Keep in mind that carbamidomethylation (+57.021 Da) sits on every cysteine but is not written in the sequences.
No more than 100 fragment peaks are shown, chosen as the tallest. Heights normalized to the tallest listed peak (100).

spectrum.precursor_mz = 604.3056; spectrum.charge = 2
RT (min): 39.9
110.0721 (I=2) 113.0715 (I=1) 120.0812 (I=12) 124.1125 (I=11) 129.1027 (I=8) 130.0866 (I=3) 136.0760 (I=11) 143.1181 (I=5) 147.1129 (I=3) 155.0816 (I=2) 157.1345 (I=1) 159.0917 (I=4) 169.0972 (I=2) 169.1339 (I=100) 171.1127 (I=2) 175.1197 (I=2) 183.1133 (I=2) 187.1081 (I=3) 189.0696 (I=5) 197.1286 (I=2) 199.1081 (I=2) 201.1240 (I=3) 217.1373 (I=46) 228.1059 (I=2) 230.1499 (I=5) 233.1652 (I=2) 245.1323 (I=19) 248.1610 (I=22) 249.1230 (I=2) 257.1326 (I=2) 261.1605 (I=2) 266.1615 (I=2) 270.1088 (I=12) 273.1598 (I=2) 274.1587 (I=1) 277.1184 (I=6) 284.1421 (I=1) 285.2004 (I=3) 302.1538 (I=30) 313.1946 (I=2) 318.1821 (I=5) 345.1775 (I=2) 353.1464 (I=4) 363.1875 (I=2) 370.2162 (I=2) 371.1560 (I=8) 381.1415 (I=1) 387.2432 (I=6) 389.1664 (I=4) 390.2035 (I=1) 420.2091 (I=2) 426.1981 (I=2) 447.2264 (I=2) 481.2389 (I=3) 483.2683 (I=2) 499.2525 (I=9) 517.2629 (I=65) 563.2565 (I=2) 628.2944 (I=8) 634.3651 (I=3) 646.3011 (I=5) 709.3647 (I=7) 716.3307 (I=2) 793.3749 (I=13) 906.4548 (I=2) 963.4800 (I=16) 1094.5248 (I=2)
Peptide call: LMGLFEPGDTK (confidence 99%)
Bonds covered: 10 of 10
Protein match: Intestinal-type alkaline phosphatase (ALPI, P09923)
Precursor neutral mass: 1206.597 Da
Matched peaks: 147.1129 (y1), 248.1610 (y2), 363.1875 (y3), 420.2091 (y4), 517.2629 (y5), 646.3011 (y6), 793.3749 (y7), 906.4548 (y8), 963.4800 (y9), 1094.5248 (y10), 245.1323 (b2), 302.1538 (b3), 129.1027 (y1-H2O), 130.0866 (y1-NH3), 230.1499 (y2-H2O), 345.1775 (y3-H2O), 499.2525 (y5-H2O), 628.2944 (y6-H2O), 284.1421 (b3-H2O), 217.1373 (a2), 274.1587 (a3), 143.1181 (internal-GL-CO), 155.0816 (internal-PG), 171.1127 (internal-GL), 189.0696 (internal-MG), 233.1652 (internal-LF-CO), 249.1230 (internal-FE-CO), 261.1605 (internal-LF), 270.1088 (internal-PGD), 277.1184 (internal-FE), 318.1821 (internal-GLF), 371.1560 (internal-PGDT), 390.2035 (internal-LFE), 447.2264 (internal-GLFE), 120.0812 (immonium F)

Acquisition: Sampled organism(s): Homo sapiens. Fragmented by HCD.